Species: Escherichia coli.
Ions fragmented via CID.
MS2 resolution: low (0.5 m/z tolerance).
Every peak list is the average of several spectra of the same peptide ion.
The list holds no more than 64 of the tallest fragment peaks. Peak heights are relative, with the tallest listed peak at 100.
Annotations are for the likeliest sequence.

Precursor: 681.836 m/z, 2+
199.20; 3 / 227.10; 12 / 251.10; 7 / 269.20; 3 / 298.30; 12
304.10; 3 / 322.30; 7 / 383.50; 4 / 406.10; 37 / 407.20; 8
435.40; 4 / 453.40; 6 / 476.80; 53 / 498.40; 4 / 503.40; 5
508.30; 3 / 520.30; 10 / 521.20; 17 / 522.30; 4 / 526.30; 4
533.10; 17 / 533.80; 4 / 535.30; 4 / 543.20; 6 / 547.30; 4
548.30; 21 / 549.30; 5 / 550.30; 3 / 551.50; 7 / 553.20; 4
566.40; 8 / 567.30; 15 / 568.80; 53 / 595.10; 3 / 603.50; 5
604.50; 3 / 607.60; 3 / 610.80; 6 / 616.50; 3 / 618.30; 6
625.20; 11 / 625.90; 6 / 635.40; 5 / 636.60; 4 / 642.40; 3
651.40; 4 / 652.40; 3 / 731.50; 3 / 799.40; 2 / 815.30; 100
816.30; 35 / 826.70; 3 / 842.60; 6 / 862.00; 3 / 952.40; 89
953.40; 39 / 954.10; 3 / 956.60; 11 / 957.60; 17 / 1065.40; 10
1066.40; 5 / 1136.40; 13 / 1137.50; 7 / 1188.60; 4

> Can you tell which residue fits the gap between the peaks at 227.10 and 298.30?
Gap: 71.20 | Match: alanine (A) | Residue mass: 71.04

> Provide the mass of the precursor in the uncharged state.
Neutral mass: 1361.657 Da; formula: (m/z − 1.00728) × 2.

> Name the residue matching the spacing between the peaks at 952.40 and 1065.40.
The residue matching the gap of 113.00 is leucine or isoleucine (L/I), residue mass 113.08.

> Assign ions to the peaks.
y(3) +C(cam)AR at 406.10, y(4) +D at 521.20, y(6) +MY at 815.30, y(7) +H at 952.40, y(7)++ at 476.80, y(8) +L at 1065.40, y(8)++ at 533.10, y(9) +A at 1136.40, y(9)++ at 568.80, y(10)++ +L at 625.20, b(2) +LL at 227.10, b(3) +A at 298.30, b(5) +LH at 548.30, b(8) +MYD at 957.60, b(10) +C(cam)A at 1188.60, a(2) at 199.20, a(5) at 520.30, a(6) at 651.40, y(3) isotope at 407.20, y(4) isotope at 522.30, b(5) isotope at 549.30, y(6) isotope at 816.30, y(7) isotope at 953.40, y(8) isotope at 1066.40, y(9) isotope at 1137.50

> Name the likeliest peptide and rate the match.
LLALHMYDC(cam)AR 0.99

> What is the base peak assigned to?
Assignment for m/z 815.30: y(6), i.e. the last 6 residues (MYDCAR), charge 1+.

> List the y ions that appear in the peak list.
y3, y4, y6, y7, y8, y9 and y10.

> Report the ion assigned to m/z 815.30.
m/z 815.30 is y(6): the last 6 residues (MYDCAR), charge 1+.